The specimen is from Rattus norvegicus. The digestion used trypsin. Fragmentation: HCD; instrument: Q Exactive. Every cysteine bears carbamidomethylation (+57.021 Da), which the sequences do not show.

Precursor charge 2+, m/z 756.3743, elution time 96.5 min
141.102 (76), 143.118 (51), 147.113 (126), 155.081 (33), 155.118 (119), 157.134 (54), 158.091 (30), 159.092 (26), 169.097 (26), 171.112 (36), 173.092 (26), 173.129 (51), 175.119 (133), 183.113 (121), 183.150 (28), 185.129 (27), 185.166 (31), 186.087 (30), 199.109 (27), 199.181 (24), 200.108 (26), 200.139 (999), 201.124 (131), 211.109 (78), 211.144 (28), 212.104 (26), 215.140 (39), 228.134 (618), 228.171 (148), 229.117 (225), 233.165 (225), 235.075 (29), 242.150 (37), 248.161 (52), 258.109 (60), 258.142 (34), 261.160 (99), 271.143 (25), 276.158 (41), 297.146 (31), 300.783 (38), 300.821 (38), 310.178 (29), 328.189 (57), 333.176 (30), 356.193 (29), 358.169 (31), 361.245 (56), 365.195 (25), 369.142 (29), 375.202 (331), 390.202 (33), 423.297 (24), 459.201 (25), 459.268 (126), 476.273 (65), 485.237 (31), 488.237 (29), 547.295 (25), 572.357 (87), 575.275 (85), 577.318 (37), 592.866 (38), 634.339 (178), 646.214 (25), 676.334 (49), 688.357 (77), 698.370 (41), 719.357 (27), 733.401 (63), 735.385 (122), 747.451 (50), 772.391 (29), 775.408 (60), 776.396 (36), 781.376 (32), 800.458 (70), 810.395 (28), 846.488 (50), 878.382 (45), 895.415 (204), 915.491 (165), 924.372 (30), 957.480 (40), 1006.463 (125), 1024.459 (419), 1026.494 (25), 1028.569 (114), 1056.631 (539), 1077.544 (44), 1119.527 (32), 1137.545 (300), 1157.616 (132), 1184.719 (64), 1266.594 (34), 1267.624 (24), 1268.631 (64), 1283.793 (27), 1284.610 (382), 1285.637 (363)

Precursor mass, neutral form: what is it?
1510.734 Da; that is (m/z − 1.00728) times 2.

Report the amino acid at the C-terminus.
K, that is, lysine.

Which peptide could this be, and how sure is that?
NIFIECTGTDLTK 0.99

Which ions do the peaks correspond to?
y1 = 147.113, a2 = 200.139, b2-NH3 = 211.109, int LT = 215.140, b2 = 228.134, int IF-CO = 233.165, y2 = 248.161, int IF = 261.160, y3 = 361.245, b3 = 375.202, int FIE = 390.202, y4 = 476.273, y5 = 577.318, y6 = 634.339, y7 = 735.385, y8 = 895.415, y9 = 1024.459, y10-H2O = 1119.527, y10 = 1137.545, y11-H2O = 1266.594, y11 = 1284.610
Apparently also in the isolation window: EVVKPLLVSTLGEK, 2+, precursor 756.46. Ions: b2 = 229.117, y2 = 276.158, b3 = 328.189, y3 = 333.176, y8 = 846.488, y10 = 1056.631, y11 = 1184.719, y12 = 1283.793